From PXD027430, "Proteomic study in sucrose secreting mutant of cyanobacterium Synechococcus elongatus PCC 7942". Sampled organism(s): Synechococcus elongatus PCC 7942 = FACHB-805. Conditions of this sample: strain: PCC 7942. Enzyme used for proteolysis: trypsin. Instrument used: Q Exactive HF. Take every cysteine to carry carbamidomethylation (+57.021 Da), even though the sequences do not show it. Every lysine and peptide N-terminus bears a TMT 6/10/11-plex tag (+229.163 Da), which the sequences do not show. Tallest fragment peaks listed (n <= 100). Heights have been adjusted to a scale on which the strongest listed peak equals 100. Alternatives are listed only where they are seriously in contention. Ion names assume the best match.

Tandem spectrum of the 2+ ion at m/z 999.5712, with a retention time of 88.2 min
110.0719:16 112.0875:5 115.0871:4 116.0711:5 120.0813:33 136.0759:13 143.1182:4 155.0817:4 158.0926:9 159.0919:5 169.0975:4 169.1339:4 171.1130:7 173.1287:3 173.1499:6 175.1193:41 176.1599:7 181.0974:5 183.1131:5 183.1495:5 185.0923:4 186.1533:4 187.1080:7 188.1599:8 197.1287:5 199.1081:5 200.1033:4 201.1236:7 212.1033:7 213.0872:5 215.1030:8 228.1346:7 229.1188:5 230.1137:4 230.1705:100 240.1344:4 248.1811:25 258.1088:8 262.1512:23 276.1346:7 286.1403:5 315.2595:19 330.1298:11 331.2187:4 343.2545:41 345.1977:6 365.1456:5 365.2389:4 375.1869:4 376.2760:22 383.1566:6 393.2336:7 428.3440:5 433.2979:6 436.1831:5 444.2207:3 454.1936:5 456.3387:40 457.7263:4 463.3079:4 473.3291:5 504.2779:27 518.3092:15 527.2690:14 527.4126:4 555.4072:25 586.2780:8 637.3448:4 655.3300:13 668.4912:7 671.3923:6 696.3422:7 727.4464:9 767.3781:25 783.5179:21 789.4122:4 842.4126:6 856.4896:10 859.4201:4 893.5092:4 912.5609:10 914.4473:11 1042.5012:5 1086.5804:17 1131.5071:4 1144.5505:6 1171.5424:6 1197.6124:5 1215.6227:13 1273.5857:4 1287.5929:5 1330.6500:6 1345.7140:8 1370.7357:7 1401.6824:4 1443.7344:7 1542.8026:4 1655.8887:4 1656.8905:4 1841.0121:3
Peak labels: y1 at 175.1193; y2 at 262.1512; y4 at 504.2779; y7 at 789.4122; y10 at 1086.5804; y11 at 1215.6227; y12 at 1330.6500; y13 at 1443.7344; y14 at 1542.8026; y15 at 1655.8887; b1 at 343.2545; b2 at 456.3387; b3 at 555.4072; b4 at 668.4912; b5 at 783.5179; b6 at 912.5609; y1-NH3 at 158.0926; y11-H2O at 1197.6124; a1 at 315.2595; a2 at 428.3440; a3 at 527.4126; GLD internal at 286.1403; immonium R-NH3 at 112.0875; intact tag at 230.1705; y15 isotope at 1656.8905
Leading candidate: LLVLDEPTVGLDIESR
Chance of being right: 99%
Modified residues: only the fixed ones
Chemical formula: C86[13C]4H153N20[15N]O29
Calculated mass: 1997.1248 Da
Error: +1.5 ppm
Species: Synechococcus elongatus
Neutral mass: 1997.128 Da
Order not fixed by the main ion series: P7-V9, G10-D12, I13-E14